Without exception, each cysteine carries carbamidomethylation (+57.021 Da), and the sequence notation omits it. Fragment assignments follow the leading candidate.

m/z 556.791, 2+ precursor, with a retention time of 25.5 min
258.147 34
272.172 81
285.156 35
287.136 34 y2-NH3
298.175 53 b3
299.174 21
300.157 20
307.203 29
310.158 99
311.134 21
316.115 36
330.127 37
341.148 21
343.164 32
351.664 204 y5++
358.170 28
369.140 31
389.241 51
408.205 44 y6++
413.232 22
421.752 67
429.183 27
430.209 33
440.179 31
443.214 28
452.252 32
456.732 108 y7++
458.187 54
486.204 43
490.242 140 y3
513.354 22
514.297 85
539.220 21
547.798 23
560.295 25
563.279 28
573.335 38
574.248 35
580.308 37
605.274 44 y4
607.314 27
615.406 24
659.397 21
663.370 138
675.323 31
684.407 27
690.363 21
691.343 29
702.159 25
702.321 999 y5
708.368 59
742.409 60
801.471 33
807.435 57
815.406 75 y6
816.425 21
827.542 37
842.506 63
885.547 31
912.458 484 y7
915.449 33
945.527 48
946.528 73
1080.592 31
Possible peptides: {"SLPLPDWER": "99%"}
Formula: C51H77N13O15
Theoretical neutral mass: 1111.5662 Da
Bonds covered: 5 of 8
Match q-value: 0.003
Termini: one end was not made by the enzyme
Order not fixed by the main ion series: S1-L2, W7-R9

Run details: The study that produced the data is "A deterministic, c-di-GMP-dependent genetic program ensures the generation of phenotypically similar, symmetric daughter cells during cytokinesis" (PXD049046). Sample organism: Myxococcus xanthus. Sample details: material: cells; treatment: biotin 100 µM and cephalexin 35 µg/ml; time: 4 h; medium: 1% CTT liquid medium; extract: streptavidin enrichment of biotinylated proteins, on-bead tryptic digest. Digestion of the proteins employed trypsin. Fragmentation was carried out by HCD, with Orbitrap Exploris 480 as the instrument.